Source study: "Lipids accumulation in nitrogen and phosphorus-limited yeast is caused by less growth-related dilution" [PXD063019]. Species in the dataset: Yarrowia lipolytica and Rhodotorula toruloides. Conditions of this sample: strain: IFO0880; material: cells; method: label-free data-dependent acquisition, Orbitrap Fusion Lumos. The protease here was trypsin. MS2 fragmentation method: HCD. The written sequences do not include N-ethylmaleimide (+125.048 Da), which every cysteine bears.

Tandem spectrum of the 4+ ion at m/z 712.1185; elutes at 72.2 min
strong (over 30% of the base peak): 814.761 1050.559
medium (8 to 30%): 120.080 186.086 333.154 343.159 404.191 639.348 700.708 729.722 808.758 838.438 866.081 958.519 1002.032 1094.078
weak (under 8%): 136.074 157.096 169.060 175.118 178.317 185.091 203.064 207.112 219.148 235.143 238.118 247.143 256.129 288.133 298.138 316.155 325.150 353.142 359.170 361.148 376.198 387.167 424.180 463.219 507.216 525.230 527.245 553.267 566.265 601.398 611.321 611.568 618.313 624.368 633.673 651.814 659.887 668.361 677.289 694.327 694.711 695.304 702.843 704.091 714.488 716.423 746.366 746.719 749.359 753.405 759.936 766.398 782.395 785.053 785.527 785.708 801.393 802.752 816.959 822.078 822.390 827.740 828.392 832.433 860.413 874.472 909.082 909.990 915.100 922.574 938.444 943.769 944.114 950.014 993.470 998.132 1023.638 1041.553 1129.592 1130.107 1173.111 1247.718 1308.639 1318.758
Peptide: ANFAPSASPSPADNSLASHTHALSLLLR
Confidence: 99%
PTMs: none
Theoretical neutral mass: 2844.4519 Da
Share of listed intensity explained: 69%
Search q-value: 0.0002
Organism: Rhodotorula toruloides
Neutral mass: 2844.445 Da
Order taken from the database: A1-N2, S18-H19, S24-L27
Annotation: Imm-F = 120.080; int PS-CO = 157.096; b2-NH3 = 169.060; y1 = 175.118; int PS = 185.091; b2 = 186.086; int APS-H2O = 238.118; int APS = 256.129; b3 = 333.154; int PSAS = 343.159; a4 = 376.198; b4-NH3 = 387.167; b4 = 404.191; int PSASPS = 527.245; y5 = 601.398; y11(2+) = 624.368; y18(3+) = 639.348; y12(2+) = 659.887; y19(3+) = 668.361; y20(3+) = 700.708; y6 = 714.488; y13(2+) = 716.423; y21(3+) = 729.722; y22(3+) = 753.405; y14(2+) = 759.936; y7 = 785.527; y24(3+) = 814.761; y15(2+) = 816.959; y25(3+) = 838.438; y16(2+) = 874.472; y17(2+) = 909.990; y8 = 922.574; y18-NH3(2+) = 950.014; y18(2+) = 958.519; y19(2+) = 1002.032; y9 = 1023.638; y20-H2O(2+) = 1041.553; y20(2+) = 1050.559; y21(2+) = 1094.078; y22(2+) = 1129.592; y23(2+) = 1173.111; y11 = 1247.718; y12 = 1318.758